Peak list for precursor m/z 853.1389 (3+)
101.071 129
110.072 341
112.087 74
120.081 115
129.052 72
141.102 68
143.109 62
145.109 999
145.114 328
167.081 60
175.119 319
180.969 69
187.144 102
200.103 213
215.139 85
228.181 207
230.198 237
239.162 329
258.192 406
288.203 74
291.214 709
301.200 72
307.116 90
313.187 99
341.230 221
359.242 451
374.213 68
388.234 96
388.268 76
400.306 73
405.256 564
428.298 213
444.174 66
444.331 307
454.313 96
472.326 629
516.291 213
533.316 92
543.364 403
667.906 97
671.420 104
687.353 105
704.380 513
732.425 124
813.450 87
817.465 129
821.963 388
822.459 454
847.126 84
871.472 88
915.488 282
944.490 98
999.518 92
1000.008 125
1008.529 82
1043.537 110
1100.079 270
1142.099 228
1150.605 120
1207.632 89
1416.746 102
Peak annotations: {"y1 +K[iTRAQ4plex]": 291.214, "y2 +N": 405.256, "y3 +Q": 533.316, "y5 +GN": 704.380, "y6 +I": 817.465, "y11": 1416.746, "y13^2 +LI": 821.963, "y17^2": 1043.537, "y18^2 +L": 1100.079, "y19^2 +T": 1150.605, "b1 +[iTRAQ4plex]-L": 258.192, "b2 +T": 359.242, "b3 +L": 472.326, "b4 +A": 543.364, "b5 +Q": 671.420, "b7 +ED": 915.488, "y2-NH3": 388.234, "y3-NH3": 516.291, "y5-NH3": 687.353, "y13-NH3^2": 813.450, "y16-NH3^2": 999.518, "y19-NH3^2": 1142.099, "b2-H2O": 341.230, "b3-H2O": 454.313, "a1": 230.198, "a3": 444.331, "parent-H2O^3": 847.126, "int. TL-CO": 187.144, "int. AQ": 200.103, "int. TL": 215.139, "int. LAQ": 313.187, "int. AQED": 444.174, "imm. Q": 101.071, "imm. R-NH3": 112.087, "tag ion": 145.109, "y13^2 13C": 822.459}
Ranked matches:
1. [iTRAQ4plex]-LTLAQEDLISNRNQIGNQNK[iTRAQ4plex] (0.99)
Mods: an iTRAQ 4-plex tag on the N-terminus and an iTRAQ 4-plex tag on K20; Formula: C102[13C]6H185N33[15N]2O36; Share of listed intensity explained: 73%; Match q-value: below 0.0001; Protein's organism: Mus musculus; Precursor neutral mass: 2556.395 Da

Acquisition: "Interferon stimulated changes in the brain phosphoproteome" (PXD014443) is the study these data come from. Taxon: Mus musculus. The sample: material: primary astrocytes; extract: singly phosphorylated peptides; fraction: 2. Digestion of the proteins employed trypsin. Acquired on Q Exactive.